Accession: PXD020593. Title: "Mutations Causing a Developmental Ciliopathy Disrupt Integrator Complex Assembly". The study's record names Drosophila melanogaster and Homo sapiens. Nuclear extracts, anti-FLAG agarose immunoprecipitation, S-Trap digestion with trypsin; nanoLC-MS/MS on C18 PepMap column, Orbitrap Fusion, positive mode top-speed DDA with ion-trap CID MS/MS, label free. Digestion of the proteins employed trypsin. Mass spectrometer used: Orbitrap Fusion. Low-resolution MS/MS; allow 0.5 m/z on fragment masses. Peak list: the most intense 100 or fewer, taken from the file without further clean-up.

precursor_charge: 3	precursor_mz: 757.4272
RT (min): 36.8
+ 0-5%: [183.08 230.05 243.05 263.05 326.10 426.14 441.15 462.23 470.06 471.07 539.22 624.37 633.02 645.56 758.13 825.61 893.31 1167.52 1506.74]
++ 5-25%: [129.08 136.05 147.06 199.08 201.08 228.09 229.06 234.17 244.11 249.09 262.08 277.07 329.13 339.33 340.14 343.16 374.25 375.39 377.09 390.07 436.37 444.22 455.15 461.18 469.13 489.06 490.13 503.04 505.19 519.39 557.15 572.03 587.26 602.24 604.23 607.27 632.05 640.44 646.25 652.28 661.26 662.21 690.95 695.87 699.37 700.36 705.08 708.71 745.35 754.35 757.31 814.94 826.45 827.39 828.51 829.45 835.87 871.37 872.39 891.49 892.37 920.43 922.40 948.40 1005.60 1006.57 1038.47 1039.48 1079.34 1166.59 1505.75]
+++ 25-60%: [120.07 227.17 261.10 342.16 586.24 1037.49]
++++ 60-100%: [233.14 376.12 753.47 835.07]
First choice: LFDLLYPELEPLKLPDINK
Confidence in the match: high
Molecular formula: C109H172N22O30; Monoisotopic mass: 2269.2610 Da; Backbone bonds with an ion: 12 of 18; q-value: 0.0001; Protein match: Mediator of RNA polymerase II transcription subunit 23 (MED23, Q9W1X7); Measured neutral mass: 2269.260 Da
Interpreted peaks: y1 at 147.06, y3 at 374.25, y4 at 489.06, y5 at 586.24, y6 at 699.37, y9 at 1037.49, y9^2 at 519.39, y10 at 1166.59, y11^2 at 640.44, y12^2 at 705.08, y13 at 1505.75, y13^2 at 753.47, y14^2 at 835.07, b3 at 376.12, b5 at 602.24, y1-H2O at 129.08, a2 at 233.14, a4 at 461.18, y2 or b2 at 261.10, y14-NH3^2 or y14-H2O^2 at 826.45, b15^2 or y15^2 at 891.49, y17^2 or b17^2 at 1005.60, imm F at 120.07, imm Y at 136.05, b3 13C at 377.09, y4 13C at 490.13, y5 13C at 587.26, y6 13C at 700.36, y9 13C at 1038.47, y10 13C at 1167.52, y13 13C at 1506.74